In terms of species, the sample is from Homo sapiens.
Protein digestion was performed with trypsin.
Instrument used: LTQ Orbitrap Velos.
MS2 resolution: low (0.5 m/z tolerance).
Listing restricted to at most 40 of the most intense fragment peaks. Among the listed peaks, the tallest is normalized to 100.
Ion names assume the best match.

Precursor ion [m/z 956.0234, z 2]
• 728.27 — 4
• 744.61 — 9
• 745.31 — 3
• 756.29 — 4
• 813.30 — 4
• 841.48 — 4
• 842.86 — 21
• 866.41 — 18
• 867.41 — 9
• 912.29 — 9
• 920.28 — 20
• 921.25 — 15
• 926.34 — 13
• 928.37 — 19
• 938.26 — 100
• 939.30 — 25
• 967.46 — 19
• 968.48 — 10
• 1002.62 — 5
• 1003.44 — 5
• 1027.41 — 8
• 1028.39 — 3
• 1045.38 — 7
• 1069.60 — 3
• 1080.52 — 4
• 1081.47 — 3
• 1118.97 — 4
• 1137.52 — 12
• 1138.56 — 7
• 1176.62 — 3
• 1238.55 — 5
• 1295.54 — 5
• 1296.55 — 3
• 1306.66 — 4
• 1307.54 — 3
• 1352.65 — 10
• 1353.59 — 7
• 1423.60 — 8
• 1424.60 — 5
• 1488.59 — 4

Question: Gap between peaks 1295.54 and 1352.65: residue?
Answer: That is a gap of 57.11, so it matches glycine (G) (residue mass 57.02).

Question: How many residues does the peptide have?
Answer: Its length is 19 residues.

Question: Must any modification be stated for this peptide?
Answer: Yes. Modification entry: a heavy SILAC label on R19.

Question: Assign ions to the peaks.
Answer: {"y7": 866.41, "y8 +T": 967.46, "y9 +I": 1080.52, "y10 +G": 1137.52, "y11 +T": 1238.55, "y12 +G": 1295.54, "y13 +G": 1352.65, "y14 +A": 1423.60, "y18^2+": 912.29, "b12": 1045.38, "b9-18": 756.29, "b10-18": 813.30, "b11-18": 926.34, "b12-18": 1027.41, "y7 13C": 867.41, "y8 13C": 968.48, "y9 13C": 1081.47, "y10 13C": 1138.56, "y12 13C": 1296.55, "y13 13C": 1353.59, "y14 13C": 1424.60}

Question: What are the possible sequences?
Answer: SVGMIAGGTGITPMLQVIR(+10.01)
Probability correct: 99%
Alternatives: nothing close